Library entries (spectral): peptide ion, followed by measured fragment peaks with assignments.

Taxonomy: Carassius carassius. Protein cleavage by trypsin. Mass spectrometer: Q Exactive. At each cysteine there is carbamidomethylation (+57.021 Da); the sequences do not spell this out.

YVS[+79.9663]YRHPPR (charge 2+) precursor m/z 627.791
m=155.117 h=2, m=162.451 h=2, m=173.092 h=2, m=175.119 h=5 "y1", m=186.041 h=1, m=201.087 h=3
m=215.139 h=1, m=233.091 h=1, m=235.144 h=21 "a2", m=255.145 h=2 "y2-NH3", m=263.138 h=6 "b2", m=272.171 h=34 "y2"
m=298.139 h=8, m=318.181 h=2, m=332.159 h=13 "b3-H3PO4", m=369.218 h=1, m=397.207 h=3, m=417.250 h=7
m=418.598 h=3, m=430.140 h=2 "b3", m=447.736 h=2 "y7-H3PO4(2+)", m=461.204 h=2, m=498.266 h=63, m=542.260 h=2
m=546.754 h=2, m=560.271 h=18, m=564.265 h=2, m=588.322 h=1, m=597.336 h=48, m=631.344 h=2
m=649.839 h=4, m=658.248 h=6, m=659.338 h=9, m=688.618 h=2, m=712.360 h=35, m=785.373 h=3
m=825.450 h=7 "y6", m=894.467 h=47 "y7-H3PO4", m=922.454 h=14, m=992.445 h=11 "y7", m=1028.524 h=12, m=1057.538 h=39
m=1156.619 h=100, m=1174.632 h=5
Chance of being right: 99%

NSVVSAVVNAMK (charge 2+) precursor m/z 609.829
m=162.454 h=6, m=167.056 h=4, m=171.149 h=2, m=174.087 h=5 "a2", m=184.072 h=4 "b2-H2O", m=202.082 h=18 "b2"
m=220.853 h=2, m=221.083 h=4, m=225.040 h=3, m=226.707 h=2, m=239.095 h=18, m=253.129 h=3
m=258.145 h=5 "int. VSA", m=262.094 h=3, m=265.128 h=3, m=266.112 h=3, m=273.155 h=4 "a3", m=283.139 h=18 "b3-H2O"
m=284.123 h=5 "b3-NH3", m=285.010 h=13, m=299.061 h=16, m=301.150 h=39 "b3", m=355.070 h=83, m=357.211 h=4 "int. VVSA"
m=363.066 h=3, m=373.077 h=5, m=418.602 h=7, m=418.991 h=4, m=456.577 h=4, m=463.231 h=14 "y4"
m=543.757 h=4, m=546.746 h=6, m=562.302 h=7 "y5", m=599.426 h=4, m=649.840 h=16, m=661.364 h=9 "y6"
m=732.404 h=18 "y7", m=819.438 h=84 "y8", m=859.611 h=5, m=918.507 h=100 "y9", m=999.743 h=6, m=1017.565 h=7 "y10"
Chance of being right: 99%

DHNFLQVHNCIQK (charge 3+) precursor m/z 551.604
m=155.297 h=2, m=162.320 h=7, m=162.378 h=2, m=172.515 h=3, m=172.880 h=3, m=182.044 h=3
m=197.128 h=3, m=202.065 h=3, m=225.100 h=6 "a2", m=236.066 h=4, m=239.096 h=4, m=252.110 h=3 "int. HN"
m=253.093 h=48 "b2", m=254.161 h=6, m=258.145 h=6 "y2-NH3", m=275.170 h=5 "y2", m=367.137 h=6 "b3", m=418.631 h=10
m=438.016 h=4, m=479.184 h=5, m=503.737 h=95, m=512.305 h=10, m=514.206 h=19 "b4", m=540.257 h=7
m=546.795 h=7, m=619.275 h=6, m=633.278 h=18 "b10(2+)", m=644.328 h=6, m=649.261 h=12, m=662.331 h=20 "y5"
m=663.859 h=9, m=681.308 h=8 "b11-NH3(2+)", m=713.384 h=6, m=755.349 h=9 "b6", m=799.384 h=32 "y6", m=854.406 h=7 "b7"
m=898.452 h=10 "y7", m=1005.593 h=100, m=1369.809 h=10, m=1400.710 h=36 "y11"
Chance of being right: 99%

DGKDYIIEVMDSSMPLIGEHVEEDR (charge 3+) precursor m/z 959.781
m=158.084 h=1, m=161.790 h=1, m=162.534 h=2, m=162.583 h=2, m=162.639 h=1, m=175.119 h=3 "y1"
m=183.149 h=2, m=243.131 h=1, m=351.398 h=2, m=398.165 h=2 "b4-H2O", m=416.176 h=10 "b4", m=418.792 h=5
m=466.278 h=2, m=479.406 h=2, m=524.292 h=2, m=530.149 h=2, m=542.256 h=4 "y9(2+)", m=548.236 h=4 "y4"
m=579.240 h=5 "b5", m=594.293 h=3, m=632.015 h=3, m=650.307 h=5, m=650.403 h=5, m=692.324 h=14 "b6"
m=784.364 h=5 "y6", m=805.402 h=6 "b7", m=970.417 h=30 "y8", m=1083.494 h=10 "y9", m=1093.513 h=12 "y19(2+)", m=1196.604 h=5 "y10"
m=1293.644 h=100 "y11", m=1511.703 h=7 "y13"
Chance of being right: 99%